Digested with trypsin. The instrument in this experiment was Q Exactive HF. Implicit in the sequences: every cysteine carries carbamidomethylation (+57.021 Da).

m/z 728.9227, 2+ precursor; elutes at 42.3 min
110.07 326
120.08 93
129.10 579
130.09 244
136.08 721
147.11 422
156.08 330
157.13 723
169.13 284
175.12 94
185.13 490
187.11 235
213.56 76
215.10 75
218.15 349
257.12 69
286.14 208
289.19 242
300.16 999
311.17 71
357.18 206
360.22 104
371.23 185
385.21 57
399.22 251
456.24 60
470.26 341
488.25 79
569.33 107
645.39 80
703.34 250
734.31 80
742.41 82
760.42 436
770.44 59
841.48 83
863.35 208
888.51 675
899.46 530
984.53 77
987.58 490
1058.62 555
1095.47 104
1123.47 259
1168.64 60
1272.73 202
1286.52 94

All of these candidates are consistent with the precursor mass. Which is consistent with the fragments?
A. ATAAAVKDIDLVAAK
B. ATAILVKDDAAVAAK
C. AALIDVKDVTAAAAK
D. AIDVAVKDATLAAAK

AIDVAVKDATLAAAK, listed as D. Matched fragment ions of the b and y series: 5 for A, 4 for B, 5 for C and 16 for D.

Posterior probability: 0.99
Annotation: 147.11 (y1), 218.15 (y2), 289.19 (y3), 360.22 (y4), 645.39 (y7), 760.42 (y8), 888.51 (y9), 987.58 (y10), 1058.62 (y11), 185.13 (b2), 300.16 (b3), 399.22 (b4), 470.26 (b5), 569.33 (b6), 984.53 (b10), 1168.64 (b12), 129.10 (y1-H2O), 130.09 (y1-NH3), 742.41 (y8-H2O), 157.13 (a2), 371.23 (a4), 187.11 (int(DV-CO)), 215.10 (int(DV)), 286.14 (int(DVA))
Looks chimeric with: FAERDDEPYYPVNTPTDR/3 at m/z 729.00, with 175.12 (y1), 703.34 (y6), 734.31 (b6), 863.35 (b7), 899.46 (y8), 1123.47 (b9)